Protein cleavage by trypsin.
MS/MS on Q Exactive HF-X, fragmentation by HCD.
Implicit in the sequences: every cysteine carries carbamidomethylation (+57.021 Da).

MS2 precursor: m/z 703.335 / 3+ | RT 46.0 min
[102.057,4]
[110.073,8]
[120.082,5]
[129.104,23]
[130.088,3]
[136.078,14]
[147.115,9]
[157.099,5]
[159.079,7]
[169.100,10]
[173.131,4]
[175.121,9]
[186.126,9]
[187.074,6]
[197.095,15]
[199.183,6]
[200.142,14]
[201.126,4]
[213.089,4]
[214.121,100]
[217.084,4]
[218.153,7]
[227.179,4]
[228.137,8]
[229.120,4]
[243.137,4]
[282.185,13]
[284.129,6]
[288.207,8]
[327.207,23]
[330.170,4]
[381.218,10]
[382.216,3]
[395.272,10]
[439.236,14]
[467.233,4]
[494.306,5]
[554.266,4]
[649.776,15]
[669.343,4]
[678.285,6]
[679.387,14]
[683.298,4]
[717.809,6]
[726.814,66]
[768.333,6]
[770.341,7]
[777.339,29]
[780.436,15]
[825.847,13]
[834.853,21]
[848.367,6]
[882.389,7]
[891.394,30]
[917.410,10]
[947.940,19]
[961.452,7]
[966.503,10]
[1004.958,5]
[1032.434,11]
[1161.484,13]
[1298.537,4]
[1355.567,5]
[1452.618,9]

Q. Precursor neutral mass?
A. 2106.983 Da, where the mass equals 3 times (m/z − 1.00728).

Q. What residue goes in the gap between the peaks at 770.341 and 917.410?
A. gap=147.069; residue=phenylalanine (F); residue mass=147.068

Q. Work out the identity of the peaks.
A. 175.12 y1 +R, 439.24 y3 +TY, 554.27 y4 +D, 770.34 y6 +SE, 917.41 y7 +F, 1032.43 y8 +D, 1161.48 y9 +E, 1298.54 y10 +H, 649.78 y10^2, 1355.57 y11 +G, 678.29 y11^2, 1452.62 y12 +P, 726.81 y12^2, 777.34 y13^2 +T, 834.85 y14^2 +D, 891.39 y15^2 +L, 947.94 y16^2 +I, 1004.96 y17^2 +N, 214.12 b2 +VN, 327.21 b3 +I, 717.81 y12-H2O^2, 768.33 y13-H2O^2, 825.85 y14-H2O^2, 882.39 y15-H2O^2, 197.10 b2-NH3, 186.13 a2, 199.18 int IL-CO, 200.14 int NI-CO, 201.13 int LD-CO, 217.08 int DT, 227.18 int IL, 228.14 int NI, 229.12 int LD, 330.17 int LDT, 102.06 E immonium, 110.07 H immonium, 120.08 F immonium, 136.08 Y immonium

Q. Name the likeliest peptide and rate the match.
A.
  VNILDTPGHEDFSEDTYR (99%)

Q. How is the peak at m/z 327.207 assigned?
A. It is b3 at m/z 327.207: the first 3 residues (VNI), charge 1+.